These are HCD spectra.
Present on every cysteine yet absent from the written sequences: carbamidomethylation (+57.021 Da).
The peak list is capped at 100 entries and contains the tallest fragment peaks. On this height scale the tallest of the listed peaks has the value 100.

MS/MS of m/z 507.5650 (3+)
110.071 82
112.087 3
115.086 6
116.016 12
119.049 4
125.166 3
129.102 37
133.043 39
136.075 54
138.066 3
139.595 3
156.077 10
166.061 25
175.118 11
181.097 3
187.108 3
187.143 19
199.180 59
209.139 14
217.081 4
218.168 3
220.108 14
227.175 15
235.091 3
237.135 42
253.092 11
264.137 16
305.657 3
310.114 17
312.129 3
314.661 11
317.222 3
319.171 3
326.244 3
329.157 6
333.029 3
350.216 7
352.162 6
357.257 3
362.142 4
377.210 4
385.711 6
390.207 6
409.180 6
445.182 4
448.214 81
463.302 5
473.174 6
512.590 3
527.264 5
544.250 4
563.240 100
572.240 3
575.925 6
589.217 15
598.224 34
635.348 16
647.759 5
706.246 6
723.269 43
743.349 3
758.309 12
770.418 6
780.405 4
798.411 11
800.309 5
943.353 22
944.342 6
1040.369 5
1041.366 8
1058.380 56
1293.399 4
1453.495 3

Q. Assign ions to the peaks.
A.
y2 +SE	235.091
y4 +GR	448.214
y5 +D	563.240
y6 +C	723.269
y6^2	362.142
y8 +GY	943.353
y9 +N[Deamidated]	1058.380
y10^2 +H	598.224
y11^2 +V	647.759
b2 +LI	227.175
b3 +V	326.244
b4 +H	463.302
b6 +N[Deamidated]G	635.348
b7 +Y	798.411
y2-H2O	217.081
y6-NH3	706.246
y9-H2O	1040.369
y10-H2O^2	589.217
b7-H2O	780.405
a2	199.180
a7	770.418
int(VH-CO)	209.139
int(VH)	237.135
int(HN[Deamidated])	253.092
int(HN[Deamidated]G)	310.114
int(DGR)	329.157
int(IVH)	350.216
int(VHN[Deamidated])	352.162
int(VHN[Deamidated]G)	409.180
int(HN[Deamidated]GY)	473.174
immonium H	110.071
immonium R-NH3	112.087
immonium C(cam)	133.043
immonium Y	136.075

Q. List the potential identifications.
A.
1. LIVHN[Deamidated]GYCDGRSE (confident, 99%)

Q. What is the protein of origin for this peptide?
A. Retinol-binding protein 4 (RBP4, P02753), residues 185 to 197.

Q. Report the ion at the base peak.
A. The signal at m/z 563.240 is annotated y5: the last 5 residues (DGRSE), charge 1+.

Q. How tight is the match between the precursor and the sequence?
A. The calculated m/z is 507.5648, so the error is +0.4 ppm.

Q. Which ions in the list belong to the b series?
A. b2, b3, b4, b6 and b7.